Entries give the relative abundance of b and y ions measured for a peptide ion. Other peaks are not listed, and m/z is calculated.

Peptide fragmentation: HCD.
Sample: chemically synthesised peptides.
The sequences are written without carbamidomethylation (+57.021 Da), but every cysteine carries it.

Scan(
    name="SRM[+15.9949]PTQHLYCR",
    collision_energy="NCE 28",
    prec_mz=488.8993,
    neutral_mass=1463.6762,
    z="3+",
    mz_array=np.array([175.119,295.142,306.152,335.150,359.171,374.682,391.176,427.701,438.711,484.243,489.235,498.213,537.761,565.774,589.276,611.297,645.790,717.335,748.356,854.394,876.414]),
    intensity_array=np.array([2,2,1,2,1,10,1,11,1,5,100,19,3,1,2,20,1,9,9,1,1]),
    annotation=["y1","b5²⁺","y4²⁺","y2","b6²⁺","y5²⁺","b3","b7²⁺","y6²⁺","b8²⁺","y7²⁺","y3","y8²⁺","b9²⁺","b5","y4","b10²⁺","b6","y5","b7","y6"]
)

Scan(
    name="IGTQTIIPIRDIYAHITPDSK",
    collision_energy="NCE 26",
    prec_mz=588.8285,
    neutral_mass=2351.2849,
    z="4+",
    mz_array=np.array([147.113,171.113,234.145,272.160,382.205,399.211,400.219,446.225,501.267,516.261,542.626,547.272,564.986,572.803,580.321,604.854,614.351,618.016,651.698,660.356,694.385,707.056,728.067,747.074,797.415,813.436,846.975,869.978,926.520,977.044]),
    intensity_array=np.array([10,28,100,13,8,8,8,7,5,2,11,14,4,10,61,5,5,28,71,13,30,19,23,87,7,20,3,8,5,8]),
    annotation=["y1","b2","y2","b3","y10³⁺","y7²⁺","b4","y4","b5","y9²⁺","y14³⁺","y5","b15³⁺","y10²⁺","y15³⁺","b11²⁺","b6","y16³⁺","y17³⁺","y6","y18³⁺","b19³⁺","y19³⁺","y20³⁺","y7","y14²⁺","b15²⁺","y15²⁺","y16²⁺","y17²⁺"]
)

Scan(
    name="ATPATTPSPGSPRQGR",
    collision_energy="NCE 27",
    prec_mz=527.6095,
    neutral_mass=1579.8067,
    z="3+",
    mz_array=np.array([173.092,175.119,232.140,270.145,307.180,341.182,360.199,427.733,442.230,471.249,519.776,543.277,570.299,620.823,656.342,704.868,755.392,854.459,1038.544]),
    intensity_array=np.array([11,1,1,10,1,3,1,3,2,3,100,1,38,100,37,70,1,1,1]),
    annotation=["b2","y1","y2","b3","y5²⁺","b4","y3","y8²⁺","b5","y9²⁺","y10²⁺","b6","y11²⁺","y12²⁺","y13²⁺","y14²⁺","y15²⁺","y8","y10"]
)